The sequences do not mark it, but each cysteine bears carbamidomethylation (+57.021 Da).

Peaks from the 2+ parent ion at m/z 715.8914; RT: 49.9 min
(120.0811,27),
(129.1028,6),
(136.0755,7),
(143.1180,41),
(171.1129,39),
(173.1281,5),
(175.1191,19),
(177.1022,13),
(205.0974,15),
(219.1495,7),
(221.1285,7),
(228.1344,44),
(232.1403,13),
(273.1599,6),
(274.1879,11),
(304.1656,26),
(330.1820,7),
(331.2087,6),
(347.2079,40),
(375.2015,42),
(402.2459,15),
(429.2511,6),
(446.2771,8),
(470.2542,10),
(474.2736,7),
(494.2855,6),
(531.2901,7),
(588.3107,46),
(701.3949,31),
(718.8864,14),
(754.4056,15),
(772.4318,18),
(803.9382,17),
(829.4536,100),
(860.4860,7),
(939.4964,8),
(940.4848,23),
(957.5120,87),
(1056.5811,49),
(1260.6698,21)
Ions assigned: y9 (829.45) | y10 (957.51) | y11 (1056.58) | y6 (588.31) | b3 (228.13) | b4 (375.20) | a2 (143.12) | a4 (347.21) | b2 (171.11) | y7 (701.39) | Imm-F (120.08) | int(VGF) (304.17) | y10-NH3 (940.48) | y13 (1260.67) | y1 (175.12) | y8 (772.43) | y4 (402.25) | int(GF) (205.10) | int(GF-CO) (177.10) | y2 (232.14) | y10-H2O 2+ (470.25) | y10-H2O (939.50) | a5 (446.28) | b5 (474.27) | y5 (531.29) | y3 (331.21)
Interpretation: AVGFVQGAIGEAVGR
Conf.: 99%
Modifications: none
Elemental formula: C63H103N19O19
Share of listed intensity explained: 86%
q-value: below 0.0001
Taxon: Frankia alni
Precursor neutral mass: 1429.768 Da
Residues whose order the peaks leave open: A1-V2

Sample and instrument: Sample source (organism): Frankia alni ACN14a. Conditions of this sample: strain: ACN14a. The protease used was trypsin. Instrument for these spectra: Q Exactive.